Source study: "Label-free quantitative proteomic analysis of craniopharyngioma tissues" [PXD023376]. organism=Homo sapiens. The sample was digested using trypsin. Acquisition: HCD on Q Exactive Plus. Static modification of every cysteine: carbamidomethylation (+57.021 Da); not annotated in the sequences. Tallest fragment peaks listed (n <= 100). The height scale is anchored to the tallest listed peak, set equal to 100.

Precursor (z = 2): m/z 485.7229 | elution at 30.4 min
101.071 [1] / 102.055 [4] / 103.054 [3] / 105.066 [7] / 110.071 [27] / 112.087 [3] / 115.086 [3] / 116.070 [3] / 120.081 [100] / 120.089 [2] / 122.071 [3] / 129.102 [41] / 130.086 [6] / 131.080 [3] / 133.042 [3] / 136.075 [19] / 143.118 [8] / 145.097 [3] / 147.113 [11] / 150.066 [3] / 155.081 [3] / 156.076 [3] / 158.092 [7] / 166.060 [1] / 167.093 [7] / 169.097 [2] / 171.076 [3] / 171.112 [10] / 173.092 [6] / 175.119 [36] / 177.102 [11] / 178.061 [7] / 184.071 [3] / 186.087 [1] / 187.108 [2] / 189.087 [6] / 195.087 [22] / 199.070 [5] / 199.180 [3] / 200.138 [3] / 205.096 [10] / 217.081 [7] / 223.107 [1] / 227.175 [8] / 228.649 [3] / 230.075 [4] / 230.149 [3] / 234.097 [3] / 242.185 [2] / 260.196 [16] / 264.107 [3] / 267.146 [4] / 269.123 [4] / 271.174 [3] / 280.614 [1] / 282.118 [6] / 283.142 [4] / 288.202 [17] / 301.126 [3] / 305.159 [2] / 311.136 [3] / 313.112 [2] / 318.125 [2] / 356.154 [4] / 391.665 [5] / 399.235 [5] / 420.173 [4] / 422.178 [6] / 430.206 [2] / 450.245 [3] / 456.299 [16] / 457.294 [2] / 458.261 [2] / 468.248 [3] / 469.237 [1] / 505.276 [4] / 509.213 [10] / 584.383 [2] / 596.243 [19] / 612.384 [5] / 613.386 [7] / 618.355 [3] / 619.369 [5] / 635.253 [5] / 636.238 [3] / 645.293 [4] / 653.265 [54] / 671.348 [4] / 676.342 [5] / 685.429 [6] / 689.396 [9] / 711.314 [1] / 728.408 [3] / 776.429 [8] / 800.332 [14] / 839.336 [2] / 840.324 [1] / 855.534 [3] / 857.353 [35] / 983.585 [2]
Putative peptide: LGFGSSSCR (confident, 99%)
Modified residues: only the fixed ones | Formula: C39H63N13O14S | Share of listed intensity explained: 45% | Bond coverage: 7 of 8
Ions assigned:
ion	m/z
y1	175.119
y3	422.178
y4	509.213
y5	596.243
y6	653.265
y7	800.332
y8	857.353
b2	171.112
y1-NH3	158.092
y2-NH3	318.125
y6-H2O	635.253
y6-NH3	636.238
y7-H2O^2+	391.665
y8-H2O	839.336
y8-NH3	840.324
y8-H2O^2+	420.173
a2	143.118
GF-CO internal	177.102
GF internal	205.096
imm R-NH3	112.087
imm F	120.081
imm C(cam)	133.042